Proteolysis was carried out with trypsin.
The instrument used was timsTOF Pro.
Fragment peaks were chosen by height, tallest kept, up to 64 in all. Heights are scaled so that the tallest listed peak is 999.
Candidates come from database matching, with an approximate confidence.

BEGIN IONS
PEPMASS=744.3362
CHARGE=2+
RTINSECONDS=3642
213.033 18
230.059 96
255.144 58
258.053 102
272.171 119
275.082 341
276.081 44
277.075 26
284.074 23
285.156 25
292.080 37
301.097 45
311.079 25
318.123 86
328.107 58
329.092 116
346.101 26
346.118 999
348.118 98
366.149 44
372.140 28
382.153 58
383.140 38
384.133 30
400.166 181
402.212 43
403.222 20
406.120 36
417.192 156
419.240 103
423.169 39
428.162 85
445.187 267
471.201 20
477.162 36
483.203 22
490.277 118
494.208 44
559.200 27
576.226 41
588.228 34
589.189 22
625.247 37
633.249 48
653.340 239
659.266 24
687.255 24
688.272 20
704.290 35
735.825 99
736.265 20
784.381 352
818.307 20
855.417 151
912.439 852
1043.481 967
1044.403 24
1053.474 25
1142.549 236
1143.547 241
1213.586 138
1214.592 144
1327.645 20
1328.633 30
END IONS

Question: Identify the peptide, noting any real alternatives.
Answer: C[Carbamidomethyl]NAVMGAMYAFPR
Probability: 0.99

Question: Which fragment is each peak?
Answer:
y_2-NH3	255.14
b_2-NH3	258.05
y_2	272.17
b_2	275.08
internal NAV	285.16
a_3	318.12
b_3-H2O	328.11
b_3-NH3	329.09
b_3	346.12
internal AMY	366.15
y_3-NH3	402.21
a_4	417.19
y_3	419.24
internal GAMY	423.17
b_4-NH3	428.16
b_4	445.19
y_4	490.28
b_5-NH3	559.20
b_5	576.23
b_6	633.25
y_5	653.34
b_7-NH3	687.26
b_7	704.29
prec-NH3(2+)	735.83
y_6	784.38
b_8-NH3	818.31
y_7	855.42
y_8	912.44
y_9	1043.48
y_10	1142.55
y_10 13C	1143.55
y_11	1213.59
y_11 13C	1214.59